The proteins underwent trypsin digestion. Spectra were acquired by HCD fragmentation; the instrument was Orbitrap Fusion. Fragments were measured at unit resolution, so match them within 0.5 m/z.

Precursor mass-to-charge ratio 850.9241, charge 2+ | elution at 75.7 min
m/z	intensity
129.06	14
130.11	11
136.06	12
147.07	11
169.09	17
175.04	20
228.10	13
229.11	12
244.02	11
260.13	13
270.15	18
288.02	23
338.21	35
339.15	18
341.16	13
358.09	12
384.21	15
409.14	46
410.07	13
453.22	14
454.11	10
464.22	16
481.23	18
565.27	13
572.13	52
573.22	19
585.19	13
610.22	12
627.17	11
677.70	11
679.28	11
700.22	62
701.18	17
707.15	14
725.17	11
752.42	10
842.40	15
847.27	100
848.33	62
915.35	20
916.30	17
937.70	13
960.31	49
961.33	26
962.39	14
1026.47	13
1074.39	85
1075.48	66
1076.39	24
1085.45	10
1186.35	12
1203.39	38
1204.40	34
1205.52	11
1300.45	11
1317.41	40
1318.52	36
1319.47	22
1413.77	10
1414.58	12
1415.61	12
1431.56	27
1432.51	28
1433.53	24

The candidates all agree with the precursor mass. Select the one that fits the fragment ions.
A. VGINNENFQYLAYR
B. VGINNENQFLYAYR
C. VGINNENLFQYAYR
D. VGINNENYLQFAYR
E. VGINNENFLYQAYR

Candidate C. Matched b and y ions: 12 for A, 13 for B, 15 for C, 12 for D and 13 for E.

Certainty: very high, 99%
Labelled peaks: [(129.06, "a2+"), (136.06, "Imm-Y"), (175.04, "y1+"), (270.15, "b3+"), (338.21, "y2+"), (384.21, "b4+"), (409.14, "y3+"), (410.07, "y3+ 13C"), (481.23, "b5-NH3+ or y7++"), (572.13, "y4+"), (573.22, "y4+ 13C"), (610.22, "b6-NH3+"), (627.17, "b6+"), (700.22, "y5+"), (701.18, "y5+ 13C"), (847.27, "y6+"), (848.33, "y6+ 13C"), (960.31, "y7+"), (961.33, "y7+ 13C"), (1074.39, "y8+"), (1075.48, "y8+ 13C"), (1203.39, "y9+"), (1204.40, "y9+ 13C"), (1300.45, "y10-NH3+"), (1317.41, "y10+"), (1318.52, "y10+ 13C"), (1431.56, "y11+"), (1432.51, "y11+ 13C")]